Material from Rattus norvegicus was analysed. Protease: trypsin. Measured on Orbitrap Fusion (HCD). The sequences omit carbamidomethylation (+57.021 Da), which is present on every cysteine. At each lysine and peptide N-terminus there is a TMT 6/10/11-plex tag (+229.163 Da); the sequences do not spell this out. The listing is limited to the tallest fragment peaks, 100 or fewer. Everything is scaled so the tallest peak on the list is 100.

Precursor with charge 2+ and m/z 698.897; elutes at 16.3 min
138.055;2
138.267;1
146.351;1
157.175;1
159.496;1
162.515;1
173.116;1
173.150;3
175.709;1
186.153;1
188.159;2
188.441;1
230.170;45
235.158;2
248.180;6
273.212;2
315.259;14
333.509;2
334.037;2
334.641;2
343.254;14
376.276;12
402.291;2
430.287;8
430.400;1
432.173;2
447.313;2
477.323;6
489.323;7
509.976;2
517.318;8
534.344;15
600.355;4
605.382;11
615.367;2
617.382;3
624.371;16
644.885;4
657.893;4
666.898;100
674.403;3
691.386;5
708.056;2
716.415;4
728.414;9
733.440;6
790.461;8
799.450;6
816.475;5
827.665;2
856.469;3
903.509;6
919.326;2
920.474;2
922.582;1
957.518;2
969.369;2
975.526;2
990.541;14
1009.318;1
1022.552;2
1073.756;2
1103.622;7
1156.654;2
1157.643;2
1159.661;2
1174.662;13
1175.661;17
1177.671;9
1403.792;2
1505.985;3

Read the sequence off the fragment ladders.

Precursor record: m/z 698.897 | charge 2+ | neutral mass 1395.779 Da.

The y-ion series, read from the C-terminus, with a start of 19.018 (water plus a proton):
y1 376.276: +357.258 = K(+229.16)
y2 477.323: +101.047 = T
y3 534.344: +57.021 = G
y4 605.382: +71.038 = A
y5 733.440: +128.058 = Q
Remainder from the last y ion to MH+: 663.35 = residues left unassigned

The b ions, taken from the N-terminus, build up from a proton (1.007):
b1 343.254: +342.247 = L/I with the terminal +229.16
b2 430.287: +87.033 = S
b3 517.318: +87.031 = S
b 920.474: +403.156 = residues left unassigned
Between the last b ion and the whole peptide (MH+ - H2O): 458.30 = a gap consistent with K(+229.16) + T

Joining the ladders at b 517.318 and y 733.440: 147.04 = M(+15.99)

The spectrum is assigned to LSSM[Oxidation]QAGTK, calculated mass 1395.780 Da. These steps cannot tell L from I.

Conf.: 99%
Peak labels:
- y1 +K, 376.28
- y2 +T, 477.32
- y3 +G, 534.34
- y4 +A, 605.38
- y5 +Q, 733.44
- b1 +L, 343.25
- b2 +S, 430.29
- b3 +S, 517.32
- b7, 920.47
- y5-NH3, 716.42
- y6-CH4SO, 816.48
- y7-CH4SO, 903.51
- y8-CH4SO, 990.54
- b4-CH4SO, 600.36
- b5-CH4SO, 728.41
- b6-CH4SO, 799.45
- b7-CH4SO, 856.47
- b8-CH4SO, 957.52
- a1, 315.26
- a2, 402.29
- a3, 489.32
- p-CH4SO++, 666.90
- whole tag, 230.17